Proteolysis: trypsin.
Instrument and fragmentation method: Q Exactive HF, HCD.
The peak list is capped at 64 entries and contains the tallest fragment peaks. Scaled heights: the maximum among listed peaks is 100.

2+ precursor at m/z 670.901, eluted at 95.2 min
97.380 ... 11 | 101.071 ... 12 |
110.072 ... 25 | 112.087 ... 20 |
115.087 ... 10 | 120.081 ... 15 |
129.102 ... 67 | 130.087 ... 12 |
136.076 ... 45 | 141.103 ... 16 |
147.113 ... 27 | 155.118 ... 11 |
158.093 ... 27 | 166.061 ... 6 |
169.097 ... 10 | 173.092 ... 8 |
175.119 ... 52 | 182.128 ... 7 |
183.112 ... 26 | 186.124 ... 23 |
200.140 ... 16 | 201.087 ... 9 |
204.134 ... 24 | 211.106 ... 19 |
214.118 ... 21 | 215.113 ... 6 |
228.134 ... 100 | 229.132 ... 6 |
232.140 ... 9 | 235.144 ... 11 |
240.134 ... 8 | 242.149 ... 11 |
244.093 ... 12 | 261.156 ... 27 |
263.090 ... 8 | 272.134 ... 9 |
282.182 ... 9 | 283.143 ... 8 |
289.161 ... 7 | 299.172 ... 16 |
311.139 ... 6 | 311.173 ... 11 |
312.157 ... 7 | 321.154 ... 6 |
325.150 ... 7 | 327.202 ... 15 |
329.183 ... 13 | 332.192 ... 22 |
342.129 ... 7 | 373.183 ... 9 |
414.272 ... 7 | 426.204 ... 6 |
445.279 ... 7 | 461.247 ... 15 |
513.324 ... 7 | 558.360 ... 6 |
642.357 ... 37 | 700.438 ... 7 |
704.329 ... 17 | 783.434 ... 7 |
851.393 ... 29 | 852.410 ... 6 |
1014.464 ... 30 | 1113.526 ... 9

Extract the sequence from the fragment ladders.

Precursor (2+) at m/z 670.901: neutral mass 1339.787 Da.

y series, read from the C-terminus, starting from water plus a proton (19.018):
y1 147.113: +128.095 = K
y2 204.134: +57.021 = G
y3 261.156: +57.022 = G
y4 332.192: +71.036 = A
y5 445.279: +113.087 = L/I
y6 558.360: +113.081 = L/I
y8 700.438: +142.078 = a mass that would fit A + A
Taking the last y ion from MH+ leaves 640.36 = an unassigned stretch

Here is the b series, read from the N-terminus and starting from a proton (1.007):
b2 200.140: +199.133 = a gap that may be A + K (this step gives no order)
b3 329.183: +129.043 = E
b? 783.434: +454.251 = an unassigned stretch

Joining the ladders at b 329.183 and y 700.438: 312.18 = an unassigned stretch

Result: [199.133]E[312.18][142.078]LLAGGK, incomplete where a mass is shown. L = Leu or Ile.

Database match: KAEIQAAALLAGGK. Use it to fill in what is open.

199.133: KA, 199.132 by calculation
312.18: IQA, 312.180 by calculation
142.078: AA, 142.074 by calculation
Total: 1339.782 Da calculated, 1339.787 Da from the precursor.

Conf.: 99%
Identified fragments: 147.113: y1+; 204.134: y2+; 261.156: y3+; 332.192: y4+; 445.279: y5+; 558.360: y6+; 700.438: y8+; 200.140: b2+; 329.183: b3+; 783.434: b8+; 129.102: y1-H2O+; 130.087: y1-NH3+; 186.124: y2-H2O+; 182.128: b2-H2O+; 183.112: b2-NH3+; 311.173: b3-H2O+; 312.157: b3-NH3+; 214.118: internal AAA; 242.149: internal LAG; 299.172: internal LAGG; 101.071: Imm-Q
Apparently also in the isolation window: INVYFNEATGGR [z=2] - 175.119: y1+; 228.134: b2+; 232.140: y2+; 289.161: y3+; 327.202: b3+; 461.247: y5+; 704.329: y7+; 1014.464: y9+; 1113.526: y10+